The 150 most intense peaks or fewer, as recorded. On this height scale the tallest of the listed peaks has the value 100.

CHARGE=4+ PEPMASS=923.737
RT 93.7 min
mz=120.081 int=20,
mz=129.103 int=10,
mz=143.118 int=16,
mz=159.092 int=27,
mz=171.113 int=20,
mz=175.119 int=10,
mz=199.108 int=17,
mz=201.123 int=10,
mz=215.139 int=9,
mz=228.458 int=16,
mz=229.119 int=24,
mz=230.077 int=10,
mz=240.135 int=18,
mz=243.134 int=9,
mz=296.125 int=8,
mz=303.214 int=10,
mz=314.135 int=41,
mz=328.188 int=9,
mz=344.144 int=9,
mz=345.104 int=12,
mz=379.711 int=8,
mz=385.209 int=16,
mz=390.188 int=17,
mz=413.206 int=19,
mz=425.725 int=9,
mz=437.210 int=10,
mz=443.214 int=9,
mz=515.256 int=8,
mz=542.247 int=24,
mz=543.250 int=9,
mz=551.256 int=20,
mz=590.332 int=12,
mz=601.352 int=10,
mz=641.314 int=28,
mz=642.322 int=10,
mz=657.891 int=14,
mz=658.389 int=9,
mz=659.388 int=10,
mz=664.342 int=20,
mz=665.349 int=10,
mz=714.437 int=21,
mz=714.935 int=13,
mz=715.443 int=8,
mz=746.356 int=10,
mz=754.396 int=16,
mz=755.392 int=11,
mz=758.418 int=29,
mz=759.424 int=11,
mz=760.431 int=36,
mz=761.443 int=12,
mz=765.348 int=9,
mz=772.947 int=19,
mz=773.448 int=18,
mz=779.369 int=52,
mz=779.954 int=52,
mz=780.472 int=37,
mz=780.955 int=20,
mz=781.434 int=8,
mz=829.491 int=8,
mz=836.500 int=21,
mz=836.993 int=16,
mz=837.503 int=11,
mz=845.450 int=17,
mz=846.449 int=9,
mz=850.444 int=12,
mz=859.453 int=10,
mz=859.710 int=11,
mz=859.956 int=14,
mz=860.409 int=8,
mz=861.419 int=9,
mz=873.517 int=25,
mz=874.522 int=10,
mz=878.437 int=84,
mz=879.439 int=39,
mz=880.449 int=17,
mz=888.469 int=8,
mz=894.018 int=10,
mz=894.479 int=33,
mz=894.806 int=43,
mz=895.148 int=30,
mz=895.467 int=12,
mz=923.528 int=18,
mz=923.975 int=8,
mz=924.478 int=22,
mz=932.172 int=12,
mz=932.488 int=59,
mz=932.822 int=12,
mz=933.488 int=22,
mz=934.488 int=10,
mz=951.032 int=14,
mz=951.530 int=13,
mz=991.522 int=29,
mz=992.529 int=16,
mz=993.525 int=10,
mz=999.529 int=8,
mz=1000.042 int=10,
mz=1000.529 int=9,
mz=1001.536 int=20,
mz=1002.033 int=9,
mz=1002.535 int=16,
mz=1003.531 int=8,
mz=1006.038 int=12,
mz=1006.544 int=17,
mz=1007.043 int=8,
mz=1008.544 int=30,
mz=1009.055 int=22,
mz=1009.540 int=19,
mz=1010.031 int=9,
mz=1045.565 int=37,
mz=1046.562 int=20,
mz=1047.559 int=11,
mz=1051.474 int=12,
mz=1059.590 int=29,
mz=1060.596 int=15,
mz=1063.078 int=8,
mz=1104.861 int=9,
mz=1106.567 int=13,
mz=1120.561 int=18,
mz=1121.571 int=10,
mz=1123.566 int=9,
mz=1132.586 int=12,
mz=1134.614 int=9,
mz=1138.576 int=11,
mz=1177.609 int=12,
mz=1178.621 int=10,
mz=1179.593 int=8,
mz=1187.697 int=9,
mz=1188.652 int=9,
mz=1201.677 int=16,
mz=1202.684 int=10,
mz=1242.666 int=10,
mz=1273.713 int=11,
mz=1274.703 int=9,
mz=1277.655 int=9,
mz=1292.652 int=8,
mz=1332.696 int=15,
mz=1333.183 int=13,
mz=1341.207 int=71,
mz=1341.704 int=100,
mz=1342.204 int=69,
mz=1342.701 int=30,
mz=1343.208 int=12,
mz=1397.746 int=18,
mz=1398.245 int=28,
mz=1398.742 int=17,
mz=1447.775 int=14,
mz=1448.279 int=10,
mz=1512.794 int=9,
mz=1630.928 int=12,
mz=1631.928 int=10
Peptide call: GSIPTDVEVLPTETEIHNEPFLTLWLTQVERK (confidence 0.90)
Modifications: none; Chemical formula: C167H263N41O53; Source protein: Proliferation marker protein Ki-67 (MKI67, P46013); Position in protein: 424-455; Species: Homo sapiens
Annotated peaks: imm(F) at 120.081 | y1-H2O at 129.103 | imm(W) at 159.092 | b3-H2O at 240.135 | int(PTD-H2O) at 296.125 | y2 at 303.214 | int(PTD) at 314.135 | int(VEV) at 328.188 | int(DVE) at 344.144 | int(PTDV) at 413.206 | int(DVEV) at 443.214 | int(PTDVE) at 542.247 | int(PTDVE) M+1 at 543.250 | int(PTDVEV) at 641.314 | int(PTDVEV) M+1 at 642.322 | y5 at 659.388 | int(PFLTLW) at 758.418 | int(PFLTLW) M+1 at 759.424 | y6 at 760.431 | y29^4 at 859.453 | y29^4 M+1 at 859.710 | y29^4 M+2 at 859.956 | y7 at 873.517 | y7 M+1 at 874.522 | y22^3 at 894.479 | y22^3 M+1 at 894.806 | y22^3 M+2 at 895.148 | y23^3 at 932.172 | y16^2 at 1006.038 | y16^2 M+1 at 1006.544 | y16^2 M+2 at 1007.043 | y8 at 1059.590 | y8 M+1 at 1060.596 | y19^2 at 1177.609 | y10 at 1273.713 | y21^2 at 1292.652 | y22-NH3^2 at 1332.696 | y22^2 at 1341.207 | y22^2 M+1 at 1341.704 | y22^2 M+2 at 1342.204 | y22^2 M+3 at 1342.701 | y23^2 at 1397.746 | y23^2 M+1 at 1398.245 | y23^2 M+2 at 1398.742 | y13 at 1630.928 | y13 M+1 at 1631.928

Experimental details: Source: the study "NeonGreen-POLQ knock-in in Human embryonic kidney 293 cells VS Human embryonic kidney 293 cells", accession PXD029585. The sample material stems from Homo sapiens. Conditions of this sample: strain: HEK-293T; material: nuclear extract; extract: mNeonGreen-Trap immunoprecipitation. Proteolytic enzyme: trypsin. Fragmentation by HCD; spectra measured on Orbitrap Exploris 480.